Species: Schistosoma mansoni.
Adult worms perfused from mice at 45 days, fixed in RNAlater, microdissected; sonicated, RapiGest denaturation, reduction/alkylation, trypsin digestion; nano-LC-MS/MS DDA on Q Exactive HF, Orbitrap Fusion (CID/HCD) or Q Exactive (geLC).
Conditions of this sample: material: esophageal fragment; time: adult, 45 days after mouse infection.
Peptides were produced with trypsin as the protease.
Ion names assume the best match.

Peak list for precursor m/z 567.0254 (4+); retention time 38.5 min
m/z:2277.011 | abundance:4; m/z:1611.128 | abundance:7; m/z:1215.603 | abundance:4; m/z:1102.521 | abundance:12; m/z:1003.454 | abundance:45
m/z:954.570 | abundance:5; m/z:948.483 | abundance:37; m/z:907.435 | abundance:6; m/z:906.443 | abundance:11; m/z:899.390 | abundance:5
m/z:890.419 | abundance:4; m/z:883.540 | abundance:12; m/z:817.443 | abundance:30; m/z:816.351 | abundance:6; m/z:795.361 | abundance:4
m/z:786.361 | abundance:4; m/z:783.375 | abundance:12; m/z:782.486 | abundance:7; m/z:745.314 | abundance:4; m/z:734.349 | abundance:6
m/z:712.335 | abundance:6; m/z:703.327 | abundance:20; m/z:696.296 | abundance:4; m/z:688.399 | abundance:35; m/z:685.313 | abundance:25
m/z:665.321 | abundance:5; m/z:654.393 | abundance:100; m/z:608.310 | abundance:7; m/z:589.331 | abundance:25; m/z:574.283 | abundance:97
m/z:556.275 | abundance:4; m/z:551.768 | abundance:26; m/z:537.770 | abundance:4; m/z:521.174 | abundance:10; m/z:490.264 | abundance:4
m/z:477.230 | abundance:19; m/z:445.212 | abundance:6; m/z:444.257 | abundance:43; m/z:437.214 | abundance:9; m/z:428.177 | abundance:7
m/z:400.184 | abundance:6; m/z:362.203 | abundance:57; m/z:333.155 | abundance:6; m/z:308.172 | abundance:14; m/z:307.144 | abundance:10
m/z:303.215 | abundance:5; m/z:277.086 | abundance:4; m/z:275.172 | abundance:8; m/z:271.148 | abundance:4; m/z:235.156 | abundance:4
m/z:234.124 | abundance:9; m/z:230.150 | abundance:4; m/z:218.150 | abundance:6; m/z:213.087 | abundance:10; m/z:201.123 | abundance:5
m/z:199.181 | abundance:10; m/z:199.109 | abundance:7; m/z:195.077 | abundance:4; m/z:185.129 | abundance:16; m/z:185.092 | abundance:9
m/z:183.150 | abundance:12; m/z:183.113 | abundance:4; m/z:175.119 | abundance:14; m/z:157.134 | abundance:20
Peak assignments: 574.283 is y6, 362.203 is y4, 1003.454 is b8, 551.768 is b9^2+, 685.313 is y7-18, 703.327 is y7, 477.230 is y5, 308.172 is b2, 1102.521 is b9, 213.087 is internal-PD, 185.092 is internal-PD-28, 437.214 is b3, 275.172 is y3, 608.310 is b10^2+, 428.177 is internal-PDSGA, 734.349 is b6-18, 445.212 is b7^2+, 218.150 is y2, 201.123 is y2-17, 665.321 is b5, 786.361 is y8-64, 1215.603 is b10, 277.086 is internal-M(+15.99)E, 556.275 is y6-18
First choice: (+57.02)-LHEDLSHNVLVTM(+15.99)EPDSGAK (65%); or LH(+57.02)EDLSHNVLVTM(+15.99)EPDSGAK (5%)
Measured neutral mass: 2264.072 Da